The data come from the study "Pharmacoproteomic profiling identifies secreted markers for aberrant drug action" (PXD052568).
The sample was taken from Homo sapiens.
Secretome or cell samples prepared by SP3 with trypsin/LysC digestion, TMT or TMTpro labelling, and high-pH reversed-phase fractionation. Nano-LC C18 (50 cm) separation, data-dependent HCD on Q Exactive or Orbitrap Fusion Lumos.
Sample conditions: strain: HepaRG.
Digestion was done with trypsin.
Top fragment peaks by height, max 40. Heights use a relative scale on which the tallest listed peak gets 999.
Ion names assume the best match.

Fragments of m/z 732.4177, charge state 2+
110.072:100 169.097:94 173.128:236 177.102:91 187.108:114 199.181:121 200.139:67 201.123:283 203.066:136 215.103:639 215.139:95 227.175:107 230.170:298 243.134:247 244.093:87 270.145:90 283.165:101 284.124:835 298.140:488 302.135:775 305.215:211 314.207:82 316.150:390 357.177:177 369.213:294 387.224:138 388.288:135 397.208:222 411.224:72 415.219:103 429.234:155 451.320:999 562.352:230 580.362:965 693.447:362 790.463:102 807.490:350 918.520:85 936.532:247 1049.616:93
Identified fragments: 173.13 (internal SL-CO) | 187.11 (a2) | 199.18 (internal LL-CO) | 201.12 (internal SL) | 203.07 (internal DS) | 215.10 (b2) | 215.14 (internal LE-CO) | 227.18 (internal LL) | 243.13 (internal LE) | 244.09 (internal EN) | 284.12 (b3-H2O) | 298.14 (internal DSL-H2O) | 302.14 (b3) | 305.22 (cleaved tag) | 314.21 (internal SLL) | 316.15 (internal DSL) | 357.18 (internal LEN) | 387.22 (a4) | 397.21 (b4-H2O) | 415.22 (b4) | 429.23 (internal DSLL) | 451.32 (y1) | 562.35 (y2-H2O) | 580.36 (y2) | 693.45 (y3) | 790.46 (y4-NH3) | 807.49 (y4) | 918.52 (y5-H2O) | 936.53 (y5) | 1049.62 (y6)
Peptide: VDSLLENLEK[TMTpro] (confidence 99%)
PTMs: a TMTpro tag on K10
Calculated mass: 1462.8204 Da
Mass error: +0.3 ppm
Share of listed intensity explained: 87%
Bonds covered: 8 of 9
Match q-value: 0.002
Observed mass: 1462.821 Da